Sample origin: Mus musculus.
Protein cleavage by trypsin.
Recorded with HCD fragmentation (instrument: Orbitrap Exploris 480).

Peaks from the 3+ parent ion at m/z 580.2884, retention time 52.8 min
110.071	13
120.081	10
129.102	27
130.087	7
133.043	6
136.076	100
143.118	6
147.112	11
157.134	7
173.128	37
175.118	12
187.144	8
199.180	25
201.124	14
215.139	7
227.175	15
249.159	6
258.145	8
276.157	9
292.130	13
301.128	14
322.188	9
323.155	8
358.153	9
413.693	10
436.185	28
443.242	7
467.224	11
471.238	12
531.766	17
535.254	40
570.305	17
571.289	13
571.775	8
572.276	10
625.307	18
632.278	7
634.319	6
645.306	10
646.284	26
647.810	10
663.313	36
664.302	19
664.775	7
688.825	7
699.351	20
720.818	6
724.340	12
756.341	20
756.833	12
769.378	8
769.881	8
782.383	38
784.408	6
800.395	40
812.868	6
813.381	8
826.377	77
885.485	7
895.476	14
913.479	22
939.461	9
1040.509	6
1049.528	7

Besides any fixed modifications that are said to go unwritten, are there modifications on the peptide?
Yes, this peptide has carbamidomethylation on C12.

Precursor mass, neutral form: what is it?
It comes to 1737.843 Da, via (m/z − 1.00728) × 3.

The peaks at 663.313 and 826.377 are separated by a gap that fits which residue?
It works out to 163.064, which fits tyrosine (Y) (residue mass 163.063).

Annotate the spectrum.
110.071 = immonium H | 129.102 = y1-H2O+ | 130.087 = y1-NH3+ | 133.043 = immonium C(cam) | 136.076 = immonium Y | 147.112 = y1+ | 187.144 = TL-CO internal | 215.139 = TL internal | 258.145 = y2-H2O+ | 276.157 = y2+ | 292.130 = YQ internal | 301.128 = b2+ | 323.155 = y5-H2O++ | 358.153 = b3+ | 413.693 = y6++ | 436.185 = y3+ | 443.242 = a4+ | 471.238 = b4+ | 535.254 = y4+ | 570.305 = b5+ | 645.306 = y5-H2O+ | 646.284 = y5-NH3+ | 663.313 = y5+ | 699.351 = b6+ | 782.383 = b7-H2O+ | 800.395 = b7+ | 826.377 = y6+ | 885.485 = a8+ | 895.476 = b8-H2O+ | 913.479 = b8+ | 939.461 = y7+ | 1040.509 = y8+

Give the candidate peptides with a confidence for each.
{"YHGLVETLYQVC(+57.02)EK": "firm"}

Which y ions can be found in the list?
y1, y2, y3, y4, y5, y6, y7 and y8.

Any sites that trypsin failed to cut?
No site was missed.